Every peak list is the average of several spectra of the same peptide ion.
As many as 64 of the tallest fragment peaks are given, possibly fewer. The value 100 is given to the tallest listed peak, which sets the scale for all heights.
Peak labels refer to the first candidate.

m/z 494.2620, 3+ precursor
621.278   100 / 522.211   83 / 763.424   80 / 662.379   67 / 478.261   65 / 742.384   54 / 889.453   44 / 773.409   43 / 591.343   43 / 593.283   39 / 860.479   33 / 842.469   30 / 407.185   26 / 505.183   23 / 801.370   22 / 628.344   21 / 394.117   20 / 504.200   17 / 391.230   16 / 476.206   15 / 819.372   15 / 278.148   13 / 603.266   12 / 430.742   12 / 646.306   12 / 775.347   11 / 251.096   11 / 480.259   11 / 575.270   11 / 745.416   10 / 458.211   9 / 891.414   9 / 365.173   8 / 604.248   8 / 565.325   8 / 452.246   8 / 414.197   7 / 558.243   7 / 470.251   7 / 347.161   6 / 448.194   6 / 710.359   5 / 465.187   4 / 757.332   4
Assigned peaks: 278.15 y2+ | 391.23 y3+ | 478.26 y4+ | 591.34 y5+ | 662.38 y6+ | 763.42 y7+ | 860.48 y8+ | 430.74 y8++ | 407.19 b3+ | 522.21 b4+ | 621.28 b5+ | 819.37 b7+ | 745.42 y7-H2O+ | 842.47 y8-H2O+ | 504.20 b4-H2O+ | 505.18 b4-NH3+ | 603.27 b5-H2O+ | 604.25 b5-NH3+ | 801.37 b7-H2O+ | 593.28 a5+ | 394.12 DYD internal | 470.25 PTAIS internal
Sequences that fit: {"KDYDVPTAISLMK": "99%"}
Modifications: none
Chemical formula: C66H109N15O21S
Explained intensity: 70%
Bond coverage: 9 of 12

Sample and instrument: Taxon: Zea mays. These are CID spectra.